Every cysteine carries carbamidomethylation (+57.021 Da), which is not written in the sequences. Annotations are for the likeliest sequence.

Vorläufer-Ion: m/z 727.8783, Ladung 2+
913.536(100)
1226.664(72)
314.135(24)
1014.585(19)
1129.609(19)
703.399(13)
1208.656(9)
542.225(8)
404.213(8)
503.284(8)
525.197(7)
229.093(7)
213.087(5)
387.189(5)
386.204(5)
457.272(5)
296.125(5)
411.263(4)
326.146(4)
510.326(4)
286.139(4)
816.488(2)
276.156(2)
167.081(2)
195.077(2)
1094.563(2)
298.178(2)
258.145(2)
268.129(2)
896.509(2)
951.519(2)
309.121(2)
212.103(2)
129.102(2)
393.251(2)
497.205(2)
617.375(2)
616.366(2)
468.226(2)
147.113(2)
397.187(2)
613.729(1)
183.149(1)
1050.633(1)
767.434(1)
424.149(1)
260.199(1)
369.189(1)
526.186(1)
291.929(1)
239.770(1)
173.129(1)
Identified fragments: {"147.11": "y1", "276.16": "y2", "404.21": "y3", "503.28": "y4", "616.37": "y5", "703.40": "y6", "816.49": "y7", "913.54": "y8", "457.27": "y8++", "1014.59": "y9", "1129.61": "y10", "1226.66": "y11", "229.09": "b3", "326.15": "b4", "542.23": "b6", "129.10": "y1-H2O", "258.15": "y2-H2O", "386.20": "y3-H2O", "387.19": "y3-NH3", "896.51": "y8-NH3", "1208.66": "y11-H2O", "309.12": "b4-NH3", "424.15": "b5-NH3", "525.20": "b6-NH3", "212.10": "int NP", "213.09": "int PN[Deamidated]", "296.13": "int PN[Deamidated]T-H2O", "298.18": "int PLS", "314.14": "int PN[Deamidated]T", "411.26": "int PLSL", "510.33": "int PLSLV"}
Proposed peptides:
* GGNPN[Deamidated]TPLSLVQEK - 99%
Chemical formula: C62H103N17O23; Precursor error: +0.5 ppm; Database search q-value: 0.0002; Protein's organism: Trichoplusia ni; Measured neutral mass: 1453.742 Da

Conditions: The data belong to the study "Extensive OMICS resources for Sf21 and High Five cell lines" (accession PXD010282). Species listed for the study: Spodoptera frugiperda and Trichoplusia ni. The sample: strain: High Five; material: cells; extract: tryptic peptides, high pH reversed-phase prefractionated; method: MaxQuant Andromeda peak list, HCD FTMS. Digestion of the proteins employed trypsin. Fragment m/z values are singly charged equivalents where a charge could be assigned, and as recorded otherwise.